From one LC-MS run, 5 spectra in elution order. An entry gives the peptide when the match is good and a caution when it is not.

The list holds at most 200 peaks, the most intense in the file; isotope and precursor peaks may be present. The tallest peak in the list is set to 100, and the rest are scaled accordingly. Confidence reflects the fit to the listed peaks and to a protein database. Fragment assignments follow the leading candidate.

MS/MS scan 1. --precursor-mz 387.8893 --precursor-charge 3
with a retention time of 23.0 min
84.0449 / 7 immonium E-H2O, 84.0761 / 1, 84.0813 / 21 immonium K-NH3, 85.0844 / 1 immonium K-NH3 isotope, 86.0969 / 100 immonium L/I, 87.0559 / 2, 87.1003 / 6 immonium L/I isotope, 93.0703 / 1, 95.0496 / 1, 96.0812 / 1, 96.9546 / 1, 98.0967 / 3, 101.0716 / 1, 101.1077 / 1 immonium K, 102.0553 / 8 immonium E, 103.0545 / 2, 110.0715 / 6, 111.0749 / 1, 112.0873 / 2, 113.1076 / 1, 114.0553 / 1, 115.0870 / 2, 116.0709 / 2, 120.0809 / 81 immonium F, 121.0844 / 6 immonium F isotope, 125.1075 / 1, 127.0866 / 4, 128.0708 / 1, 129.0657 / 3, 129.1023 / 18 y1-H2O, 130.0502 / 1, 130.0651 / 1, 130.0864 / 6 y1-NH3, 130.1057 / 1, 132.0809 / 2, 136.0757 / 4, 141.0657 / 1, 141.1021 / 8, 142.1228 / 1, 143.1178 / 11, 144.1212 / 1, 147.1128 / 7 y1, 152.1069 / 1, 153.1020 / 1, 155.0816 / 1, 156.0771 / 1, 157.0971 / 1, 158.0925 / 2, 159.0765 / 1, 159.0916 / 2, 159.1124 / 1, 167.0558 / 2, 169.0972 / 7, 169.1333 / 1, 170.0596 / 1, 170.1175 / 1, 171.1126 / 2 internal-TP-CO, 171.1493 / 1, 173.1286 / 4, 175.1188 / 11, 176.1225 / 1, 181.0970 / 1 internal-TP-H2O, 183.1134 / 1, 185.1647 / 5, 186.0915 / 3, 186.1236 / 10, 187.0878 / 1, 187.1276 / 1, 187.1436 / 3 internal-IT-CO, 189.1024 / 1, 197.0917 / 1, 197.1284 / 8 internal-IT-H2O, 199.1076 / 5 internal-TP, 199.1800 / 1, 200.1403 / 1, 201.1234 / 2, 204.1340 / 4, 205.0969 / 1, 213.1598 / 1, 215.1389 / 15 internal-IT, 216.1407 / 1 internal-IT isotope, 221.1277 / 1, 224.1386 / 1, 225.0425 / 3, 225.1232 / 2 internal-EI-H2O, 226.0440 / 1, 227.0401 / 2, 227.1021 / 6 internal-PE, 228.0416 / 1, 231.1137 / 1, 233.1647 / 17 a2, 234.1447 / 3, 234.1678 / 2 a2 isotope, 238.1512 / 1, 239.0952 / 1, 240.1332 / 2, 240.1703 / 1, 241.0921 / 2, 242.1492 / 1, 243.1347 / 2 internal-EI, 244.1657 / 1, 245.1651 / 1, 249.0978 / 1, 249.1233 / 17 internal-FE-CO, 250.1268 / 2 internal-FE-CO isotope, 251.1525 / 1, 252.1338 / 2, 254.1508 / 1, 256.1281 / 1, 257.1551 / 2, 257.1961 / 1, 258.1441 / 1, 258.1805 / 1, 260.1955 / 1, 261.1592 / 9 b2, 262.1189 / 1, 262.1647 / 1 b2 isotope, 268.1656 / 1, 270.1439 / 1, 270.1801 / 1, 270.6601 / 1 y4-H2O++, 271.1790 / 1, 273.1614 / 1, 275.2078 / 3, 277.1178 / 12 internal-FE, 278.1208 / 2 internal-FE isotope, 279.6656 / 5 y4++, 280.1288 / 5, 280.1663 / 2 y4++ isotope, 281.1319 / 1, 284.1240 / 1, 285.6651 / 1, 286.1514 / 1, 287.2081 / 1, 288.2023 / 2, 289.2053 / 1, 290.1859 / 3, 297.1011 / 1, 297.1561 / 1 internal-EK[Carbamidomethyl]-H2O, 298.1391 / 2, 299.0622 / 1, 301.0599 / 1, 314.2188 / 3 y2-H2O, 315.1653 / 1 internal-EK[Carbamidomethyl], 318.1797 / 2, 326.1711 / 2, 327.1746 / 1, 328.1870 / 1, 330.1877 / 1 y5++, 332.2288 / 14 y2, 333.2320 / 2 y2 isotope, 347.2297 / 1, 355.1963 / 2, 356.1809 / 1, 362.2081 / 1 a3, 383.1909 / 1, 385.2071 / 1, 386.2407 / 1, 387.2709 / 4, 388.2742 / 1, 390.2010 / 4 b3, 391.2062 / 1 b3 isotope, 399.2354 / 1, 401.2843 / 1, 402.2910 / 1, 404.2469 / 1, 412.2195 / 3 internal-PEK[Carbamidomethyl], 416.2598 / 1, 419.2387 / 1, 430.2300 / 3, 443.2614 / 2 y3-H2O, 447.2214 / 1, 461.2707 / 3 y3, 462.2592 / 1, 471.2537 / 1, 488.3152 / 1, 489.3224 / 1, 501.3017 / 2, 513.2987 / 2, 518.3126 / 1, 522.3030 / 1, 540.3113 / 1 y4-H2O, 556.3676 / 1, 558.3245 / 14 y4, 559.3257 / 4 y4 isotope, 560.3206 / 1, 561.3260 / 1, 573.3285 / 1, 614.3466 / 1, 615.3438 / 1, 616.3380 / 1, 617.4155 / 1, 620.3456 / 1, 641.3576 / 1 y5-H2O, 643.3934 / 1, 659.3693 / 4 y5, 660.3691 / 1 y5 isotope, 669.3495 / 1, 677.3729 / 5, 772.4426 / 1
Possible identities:
#1 LFEITPEK[Carbamidomethyl]K | 0.75
Measured neutral mass: 1160.646 Da

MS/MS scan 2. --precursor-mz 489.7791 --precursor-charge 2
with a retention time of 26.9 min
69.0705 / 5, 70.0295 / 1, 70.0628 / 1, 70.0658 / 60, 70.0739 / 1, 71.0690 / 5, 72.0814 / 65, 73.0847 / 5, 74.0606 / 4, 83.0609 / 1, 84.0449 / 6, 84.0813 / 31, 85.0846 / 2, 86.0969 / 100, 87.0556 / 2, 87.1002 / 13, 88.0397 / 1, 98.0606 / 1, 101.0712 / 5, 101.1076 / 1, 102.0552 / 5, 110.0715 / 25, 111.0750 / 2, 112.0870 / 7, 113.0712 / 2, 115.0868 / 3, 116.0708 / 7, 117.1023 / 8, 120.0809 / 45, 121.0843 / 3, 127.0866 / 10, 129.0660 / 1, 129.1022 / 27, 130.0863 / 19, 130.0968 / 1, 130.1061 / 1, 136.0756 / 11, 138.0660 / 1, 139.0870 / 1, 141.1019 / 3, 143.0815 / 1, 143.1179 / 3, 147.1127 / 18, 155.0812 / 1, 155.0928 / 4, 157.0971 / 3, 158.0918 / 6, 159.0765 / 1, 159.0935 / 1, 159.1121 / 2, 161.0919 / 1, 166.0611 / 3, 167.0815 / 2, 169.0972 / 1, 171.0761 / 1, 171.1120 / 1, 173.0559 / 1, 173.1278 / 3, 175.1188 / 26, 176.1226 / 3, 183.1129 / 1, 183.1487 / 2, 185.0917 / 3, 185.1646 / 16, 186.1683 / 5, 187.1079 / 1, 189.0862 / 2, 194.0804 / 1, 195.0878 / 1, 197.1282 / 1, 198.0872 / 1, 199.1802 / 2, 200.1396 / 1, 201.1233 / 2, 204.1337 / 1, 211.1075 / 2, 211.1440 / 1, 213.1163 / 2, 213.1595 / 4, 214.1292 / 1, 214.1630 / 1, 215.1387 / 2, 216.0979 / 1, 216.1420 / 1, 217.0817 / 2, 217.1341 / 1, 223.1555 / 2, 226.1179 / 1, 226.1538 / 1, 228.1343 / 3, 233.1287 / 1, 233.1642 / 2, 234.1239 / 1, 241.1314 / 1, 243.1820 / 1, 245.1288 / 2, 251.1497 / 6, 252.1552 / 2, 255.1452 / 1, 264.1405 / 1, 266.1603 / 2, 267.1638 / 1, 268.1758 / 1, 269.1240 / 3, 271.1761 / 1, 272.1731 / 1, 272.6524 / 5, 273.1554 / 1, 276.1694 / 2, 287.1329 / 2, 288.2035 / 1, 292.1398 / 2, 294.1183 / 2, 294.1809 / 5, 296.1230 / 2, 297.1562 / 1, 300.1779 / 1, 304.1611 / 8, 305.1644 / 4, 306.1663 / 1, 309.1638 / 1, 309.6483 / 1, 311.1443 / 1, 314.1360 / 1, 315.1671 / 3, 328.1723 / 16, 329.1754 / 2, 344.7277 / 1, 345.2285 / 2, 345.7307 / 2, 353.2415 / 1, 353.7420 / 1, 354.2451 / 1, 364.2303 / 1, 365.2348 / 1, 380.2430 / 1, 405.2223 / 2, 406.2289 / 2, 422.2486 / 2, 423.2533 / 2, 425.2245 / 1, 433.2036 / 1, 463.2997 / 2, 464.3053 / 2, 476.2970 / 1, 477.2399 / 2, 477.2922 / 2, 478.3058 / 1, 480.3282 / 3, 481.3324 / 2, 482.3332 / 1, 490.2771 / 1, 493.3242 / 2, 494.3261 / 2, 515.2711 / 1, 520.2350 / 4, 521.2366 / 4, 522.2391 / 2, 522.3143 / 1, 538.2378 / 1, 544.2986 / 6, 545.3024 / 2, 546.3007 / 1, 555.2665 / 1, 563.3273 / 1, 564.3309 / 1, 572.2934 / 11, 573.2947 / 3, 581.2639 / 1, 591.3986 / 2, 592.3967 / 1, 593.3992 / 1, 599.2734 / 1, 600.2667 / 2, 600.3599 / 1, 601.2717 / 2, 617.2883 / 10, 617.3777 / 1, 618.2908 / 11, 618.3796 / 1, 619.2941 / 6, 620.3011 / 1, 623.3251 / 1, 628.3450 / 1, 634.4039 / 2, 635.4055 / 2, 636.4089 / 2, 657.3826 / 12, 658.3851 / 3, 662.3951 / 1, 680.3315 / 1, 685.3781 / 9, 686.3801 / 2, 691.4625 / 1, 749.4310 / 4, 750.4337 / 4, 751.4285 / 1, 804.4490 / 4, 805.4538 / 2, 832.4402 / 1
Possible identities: no peptide assigned
Measured neutral mass: 977.544 Da

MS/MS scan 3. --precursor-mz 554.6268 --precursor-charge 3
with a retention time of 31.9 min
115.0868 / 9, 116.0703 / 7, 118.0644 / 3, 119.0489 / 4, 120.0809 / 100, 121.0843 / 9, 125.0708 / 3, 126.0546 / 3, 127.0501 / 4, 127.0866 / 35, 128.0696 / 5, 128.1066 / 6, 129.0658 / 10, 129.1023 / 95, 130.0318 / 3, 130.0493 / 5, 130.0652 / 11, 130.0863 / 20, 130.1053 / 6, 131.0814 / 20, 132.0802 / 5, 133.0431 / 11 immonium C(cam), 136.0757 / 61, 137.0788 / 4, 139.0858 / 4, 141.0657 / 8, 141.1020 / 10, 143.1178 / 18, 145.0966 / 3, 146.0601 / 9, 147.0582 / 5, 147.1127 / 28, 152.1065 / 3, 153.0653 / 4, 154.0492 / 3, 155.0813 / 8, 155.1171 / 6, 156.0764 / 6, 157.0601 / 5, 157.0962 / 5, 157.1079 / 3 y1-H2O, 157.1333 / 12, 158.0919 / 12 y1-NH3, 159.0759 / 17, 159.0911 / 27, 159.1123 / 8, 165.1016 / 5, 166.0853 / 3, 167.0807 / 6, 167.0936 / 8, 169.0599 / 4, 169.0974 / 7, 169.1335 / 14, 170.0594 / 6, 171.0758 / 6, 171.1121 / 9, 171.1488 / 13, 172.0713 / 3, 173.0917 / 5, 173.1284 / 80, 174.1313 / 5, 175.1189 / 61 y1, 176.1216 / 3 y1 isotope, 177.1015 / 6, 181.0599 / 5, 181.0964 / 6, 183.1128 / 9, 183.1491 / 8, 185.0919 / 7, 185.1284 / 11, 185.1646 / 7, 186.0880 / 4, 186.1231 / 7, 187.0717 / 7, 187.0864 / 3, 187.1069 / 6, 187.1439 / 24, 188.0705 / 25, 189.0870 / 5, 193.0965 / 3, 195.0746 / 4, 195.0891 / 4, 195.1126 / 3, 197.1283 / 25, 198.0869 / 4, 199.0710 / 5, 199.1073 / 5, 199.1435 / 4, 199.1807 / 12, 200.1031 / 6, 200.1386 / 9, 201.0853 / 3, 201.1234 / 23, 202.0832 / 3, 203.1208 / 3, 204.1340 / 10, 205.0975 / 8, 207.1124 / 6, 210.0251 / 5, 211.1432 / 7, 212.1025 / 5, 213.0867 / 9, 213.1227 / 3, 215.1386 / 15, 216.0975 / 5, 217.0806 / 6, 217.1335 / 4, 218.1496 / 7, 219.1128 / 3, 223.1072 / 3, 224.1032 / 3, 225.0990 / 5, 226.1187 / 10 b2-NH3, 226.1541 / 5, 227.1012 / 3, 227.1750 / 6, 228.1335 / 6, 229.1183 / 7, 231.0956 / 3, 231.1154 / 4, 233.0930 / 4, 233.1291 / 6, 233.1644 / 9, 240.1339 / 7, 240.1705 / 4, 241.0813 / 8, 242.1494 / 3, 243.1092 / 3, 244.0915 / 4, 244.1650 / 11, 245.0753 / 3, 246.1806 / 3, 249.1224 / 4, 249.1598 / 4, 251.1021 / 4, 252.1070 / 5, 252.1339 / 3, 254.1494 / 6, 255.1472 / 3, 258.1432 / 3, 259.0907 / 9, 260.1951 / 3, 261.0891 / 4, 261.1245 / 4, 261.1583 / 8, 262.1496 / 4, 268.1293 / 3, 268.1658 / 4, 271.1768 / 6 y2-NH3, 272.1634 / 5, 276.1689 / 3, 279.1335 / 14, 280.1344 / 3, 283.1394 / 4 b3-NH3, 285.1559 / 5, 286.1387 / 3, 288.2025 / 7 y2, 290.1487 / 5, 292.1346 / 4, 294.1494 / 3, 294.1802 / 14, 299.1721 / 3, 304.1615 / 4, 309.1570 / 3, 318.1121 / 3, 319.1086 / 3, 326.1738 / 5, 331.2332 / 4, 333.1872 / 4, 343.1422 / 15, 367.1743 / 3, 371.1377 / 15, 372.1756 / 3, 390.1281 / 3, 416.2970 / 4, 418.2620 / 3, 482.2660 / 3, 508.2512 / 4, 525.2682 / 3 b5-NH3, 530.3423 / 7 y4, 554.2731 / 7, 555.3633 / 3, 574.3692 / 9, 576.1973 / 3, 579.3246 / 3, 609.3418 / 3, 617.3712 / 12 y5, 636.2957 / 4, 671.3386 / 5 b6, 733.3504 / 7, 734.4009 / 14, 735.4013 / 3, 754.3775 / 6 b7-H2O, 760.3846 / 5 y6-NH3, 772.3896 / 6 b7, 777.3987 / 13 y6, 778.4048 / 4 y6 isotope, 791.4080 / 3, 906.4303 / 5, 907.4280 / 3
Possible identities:
#1 KNGLEETIC[Carbamidomethyl]SAK[Carbamyl]IR | 0.40
Measured neutral mass: 1660.859 Da

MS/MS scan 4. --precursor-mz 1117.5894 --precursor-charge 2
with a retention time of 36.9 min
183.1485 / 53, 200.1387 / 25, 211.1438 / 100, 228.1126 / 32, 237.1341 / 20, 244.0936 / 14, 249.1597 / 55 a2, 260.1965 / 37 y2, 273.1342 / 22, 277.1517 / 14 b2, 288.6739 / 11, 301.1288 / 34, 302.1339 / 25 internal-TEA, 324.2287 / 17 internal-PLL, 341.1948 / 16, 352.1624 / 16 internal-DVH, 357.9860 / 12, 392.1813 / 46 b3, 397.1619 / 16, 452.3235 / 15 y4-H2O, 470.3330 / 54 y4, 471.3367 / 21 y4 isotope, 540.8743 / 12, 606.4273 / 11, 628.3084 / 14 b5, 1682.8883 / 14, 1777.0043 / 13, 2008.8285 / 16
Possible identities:
#1 YIDVHYNETTVTEAKPLLK | 0.90
Intensity explained: 43%
Bond coverage: 5 of 18
Measured neutral mass: 2233.164 Da

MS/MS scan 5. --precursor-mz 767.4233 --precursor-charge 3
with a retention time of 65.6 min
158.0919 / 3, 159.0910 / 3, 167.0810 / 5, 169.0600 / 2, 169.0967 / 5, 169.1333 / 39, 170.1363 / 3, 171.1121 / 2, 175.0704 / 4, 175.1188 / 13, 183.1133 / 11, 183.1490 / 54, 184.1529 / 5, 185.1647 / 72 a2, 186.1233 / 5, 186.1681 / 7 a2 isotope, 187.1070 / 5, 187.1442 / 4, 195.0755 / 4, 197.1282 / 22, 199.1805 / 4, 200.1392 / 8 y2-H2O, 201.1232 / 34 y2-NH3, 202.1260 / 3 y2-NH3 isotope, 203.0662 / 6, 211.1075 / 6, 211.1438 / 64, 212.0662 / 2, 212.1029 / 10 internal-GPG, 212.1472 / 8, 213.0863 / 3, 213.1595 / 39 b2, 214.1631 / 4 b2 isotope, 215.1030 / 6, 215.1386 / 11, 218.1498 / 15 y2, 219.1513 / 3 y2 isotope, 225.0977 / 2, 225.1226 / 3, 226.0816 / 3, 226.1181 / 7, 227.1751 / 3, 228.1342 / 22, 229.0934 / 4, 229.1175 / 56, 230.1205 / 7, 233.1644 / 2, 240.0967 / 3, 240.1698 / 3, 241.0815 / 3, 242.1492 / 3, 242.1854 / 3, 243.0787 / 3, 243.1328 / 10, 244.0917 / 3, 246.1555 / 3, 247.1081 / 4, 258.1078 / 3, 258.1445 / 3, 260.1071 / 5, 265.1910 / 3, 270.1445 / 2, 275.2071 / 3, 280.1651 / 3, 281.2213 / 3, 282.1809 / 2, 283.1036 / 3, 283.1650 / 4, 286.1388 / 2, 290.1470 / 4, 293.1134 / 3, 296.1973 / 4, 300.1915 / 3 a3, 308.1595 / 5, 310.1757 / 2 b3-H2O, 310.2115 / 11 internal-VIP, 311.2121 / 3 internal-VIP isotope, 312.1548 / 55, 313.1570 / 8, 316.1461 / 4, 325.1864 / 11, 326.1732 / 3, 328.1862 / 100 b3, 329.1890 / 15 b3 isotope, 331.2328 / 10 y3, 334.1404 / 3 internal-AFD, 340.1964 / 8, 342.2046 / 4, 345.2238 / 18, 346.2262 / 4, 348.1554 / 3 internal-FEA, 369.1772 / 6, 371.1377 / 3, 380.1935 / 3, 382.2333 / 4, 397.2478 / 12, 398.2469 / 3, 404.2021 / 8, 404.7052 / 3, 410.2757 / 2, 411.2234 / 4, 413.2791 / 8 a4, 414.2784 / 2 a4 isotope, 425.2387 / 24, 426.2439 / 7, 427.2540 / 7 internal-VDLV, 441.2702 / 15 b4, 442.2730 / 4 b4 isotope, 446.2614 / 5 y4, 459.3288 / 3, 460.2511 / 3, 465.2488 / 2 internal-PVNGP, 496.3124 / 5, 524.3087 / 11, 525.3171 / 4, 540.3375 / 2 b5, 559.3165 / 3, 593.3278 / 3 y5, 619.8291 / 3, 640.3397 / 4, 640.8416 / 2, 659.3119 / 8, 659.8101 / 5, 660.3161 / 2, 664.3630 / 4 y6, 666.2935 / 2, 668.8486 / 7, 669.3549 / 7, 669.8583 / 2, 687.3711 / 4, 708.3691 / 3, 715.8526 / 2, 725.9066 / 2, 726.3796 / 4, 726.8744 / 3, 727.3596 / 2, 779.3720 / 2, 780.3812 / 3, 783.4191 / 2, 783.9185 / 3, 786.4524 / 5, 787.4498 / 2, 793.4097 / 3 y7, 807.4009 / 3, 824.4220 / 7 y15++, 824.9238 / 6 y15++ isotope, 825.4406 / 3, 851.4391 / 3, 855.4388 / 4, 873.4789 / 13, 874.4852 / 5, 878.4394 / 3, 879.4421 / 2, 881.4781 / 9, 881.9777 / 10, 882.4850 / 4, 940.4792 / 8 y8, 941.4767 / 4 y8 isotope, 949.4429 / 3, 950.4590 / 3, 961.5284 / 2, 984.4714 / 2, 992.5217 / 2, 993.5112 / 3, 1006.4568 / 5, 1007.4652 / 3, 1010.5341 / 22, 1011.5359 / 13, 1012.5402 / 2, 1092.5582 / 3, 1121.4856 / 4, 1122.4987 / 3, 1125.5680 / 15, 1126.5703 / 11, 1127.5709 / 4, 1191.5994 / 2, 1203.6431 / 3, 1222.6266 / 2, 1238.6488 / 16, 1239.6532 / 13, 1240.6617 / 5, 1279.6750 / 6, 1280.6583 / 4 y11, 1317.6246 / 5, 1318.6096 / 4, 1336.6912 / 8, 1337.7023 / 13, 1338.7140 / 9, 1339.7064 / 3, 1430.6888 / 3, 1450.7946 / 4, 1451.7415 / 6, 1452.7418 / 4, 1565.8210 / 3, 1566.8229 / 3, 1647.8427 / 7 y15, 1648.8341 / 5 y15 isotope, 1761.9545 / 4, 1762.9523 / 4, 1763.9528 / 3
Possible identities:
#1 LVDLVIPVNGPGK[Carboxymethyl]FEAFDLAK | 0.55
Measured neutral mass: 2299.248 Da

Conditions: The proteins had been digested by trypsin. Precursor fragmentation: HCD.